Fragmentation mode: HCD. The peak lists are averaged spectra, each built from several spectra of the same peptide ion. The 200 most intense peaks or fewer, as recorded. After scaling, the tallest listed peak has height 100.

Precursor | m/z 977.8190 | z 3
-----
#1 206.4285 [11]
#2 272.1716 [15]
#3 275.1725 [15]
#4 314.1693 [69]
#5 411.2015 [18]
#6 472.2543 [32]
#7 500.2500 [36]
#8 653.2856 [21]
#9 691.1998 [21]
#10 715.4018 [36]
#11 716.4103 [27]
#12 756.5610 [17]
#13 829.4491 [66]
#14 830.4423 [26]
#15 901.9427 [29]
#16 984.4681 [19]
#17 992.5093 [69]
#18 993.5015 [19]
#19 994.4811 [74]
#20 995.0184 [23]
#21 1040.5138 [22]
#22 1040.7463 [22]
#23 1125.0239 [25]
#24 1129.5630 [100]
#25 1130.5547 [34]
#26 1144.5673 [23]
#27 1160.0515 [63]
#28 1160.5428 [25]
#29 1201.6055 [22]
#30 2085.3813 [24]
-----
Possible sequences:
1. ALEWLADIWWDDK[Oxidation]K[Oxidation]HYNPSLKDR	high, 90%
PTMs: oxidation on K13 and oxidation on K14 | Chemical formula: C135H195N35O39 | Calculated mass: 2930.4351 Da | Explained intensity: 63%
Fragment annotation: b3 = 314.17, a4 = 472.25, b4 = 500.25, y6 = 715.40, y6 isotope = 716.41, y7 = 829.45, y7 isotope = 830.44, b14²⁺ = 901.94, y8 = 992.51, y8 isotope = 993.50, y9 = 1129.56, y9 isotope = 1130.55, y18²⁺ = 1160.05, y18²⁺ isotope = 1160.54